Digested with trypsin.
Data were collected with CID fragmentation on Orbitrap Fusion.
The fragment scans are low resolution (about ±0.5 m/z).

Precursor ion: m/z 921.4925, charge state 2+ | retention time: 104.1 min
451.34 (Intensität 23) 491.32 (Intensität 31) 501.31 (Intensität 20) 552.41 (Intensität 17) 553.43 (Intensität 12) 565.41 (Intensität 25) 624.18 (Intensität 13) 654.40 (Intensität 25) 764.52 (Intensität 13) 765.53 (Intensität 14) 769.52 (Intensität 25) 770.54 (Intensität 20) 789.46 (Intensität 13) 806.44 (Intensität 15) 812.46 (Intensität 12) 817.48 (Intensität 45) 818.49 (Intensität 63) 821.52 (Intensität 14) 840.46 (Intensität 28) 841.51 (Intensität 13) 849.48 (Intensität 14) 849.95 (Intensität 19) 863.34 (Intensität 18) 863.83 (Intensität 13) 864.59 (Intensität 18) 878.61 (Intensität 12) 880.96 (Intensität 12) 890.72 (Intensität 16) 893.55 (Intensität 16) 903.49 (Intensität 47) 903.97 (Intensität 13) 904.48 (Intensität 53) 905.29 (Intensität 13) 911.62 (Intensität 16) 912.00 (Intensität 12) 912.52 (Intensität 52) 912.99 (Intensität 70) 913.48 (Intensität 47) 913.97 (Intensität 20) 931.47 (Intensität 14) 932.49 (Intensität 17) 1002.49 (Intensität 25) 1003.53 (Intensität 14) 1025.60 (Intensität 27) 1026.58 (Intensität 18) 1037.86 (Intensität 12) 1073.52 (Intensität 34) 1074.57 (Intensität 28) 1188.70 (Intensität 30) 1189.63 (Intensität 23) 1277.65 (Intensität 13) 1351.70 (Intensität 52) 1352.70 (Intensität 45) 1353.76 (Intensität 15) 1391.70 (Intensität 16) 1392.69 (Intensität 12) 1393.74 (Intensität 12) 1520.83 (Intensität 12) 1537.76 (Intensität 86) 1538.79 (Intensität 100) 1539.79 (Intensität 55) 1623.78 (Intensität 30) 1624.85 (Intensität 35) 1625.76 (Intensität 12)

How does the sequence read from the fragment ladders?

For precursor m/z 921.4925 and charge 2+: neutral mass 1840.970 Da.

y series from the C-terminal end, starting value H2O + H+ (19.018):
y1 451.34: +432.32 = K(+304.21)
y2 565.41: +114.07 = N
y4 769.52: +204.11 = maybe C + T, or F + G, or G + M(+15.99); order not shown
y5 840.46: +70.94 = A
y6 911.62: +71.16 = A
y7 1025.60: +113.98 = N
y8 1188.70: +163.10 = Y
y9 1351.70: +163.00 = Y
Gap between the last y ion and the whole peptide (MH+): 490.28 = W with the terminal +304.21

b ladder, starting at 1.007 for a proton, read from the N-terminus:
b1 491.32: +490.31 = W with the terminal +304.21
b2 654.40: +163.08 = Y
b3 817.48: +163.08 = Y
b4 931.47: +113.99 = N
b5 1002.49: +71.02 = A
b6 1073.52: +71.03 = A
b8 1277.65: +204.13 = maybe C + T, or F + G, or G + M(+15.99); order not shown
b9 1391.70: +114.05 = N
(MH+ - H2O) less the final b ion: 432.27 = K(+304.21)

So far the sequence reads (+304.21)-WYYNAA[gap 204.13]NK(+304.21), with masses in place of the unread parts.

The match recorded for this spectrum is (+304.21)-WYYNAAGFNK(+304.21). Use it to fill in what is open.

GF accounts for the 204.13 gap (calc. 204.090).
The peptide's calculated mass is 1840.972 Da.

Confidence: 0.99
Fragment assignments: 451.34 -> y1 +K(+304.21) | 565.41 -> y2 +N | 769.52 -> y4 +GF | 840.46 -> y5 +A | 911.62 -> y6 +A | 1025.60 -> y7 +N | 1188.70 -> y8 +Y | 1351.70 -> y9 +Y | 491.32 -> b1 +(+304.21)-W | 654.40 -> b2 +Y | 817.48 -> b3 +Y | 931.47 -> b4 +N | 1002.49 -> b5 +A | 1073.52 -> b6 +A | 1277.65 -> b8 +GF | 1391.70 -> b9 +N | 893.55 -> y6-18 | 789.46 -> a3 | 903.49 -> a4 | 912.52 -> parent-18^2 | 841.51 -> y5 13C | 1003.53 -> b5 13C | 1026.58 -> y7 13C | 1074.57 -> b6 13C | 1189.63 -> y8 13C | 1352.70 -> y9 13C | 1392.69 -> b9 13C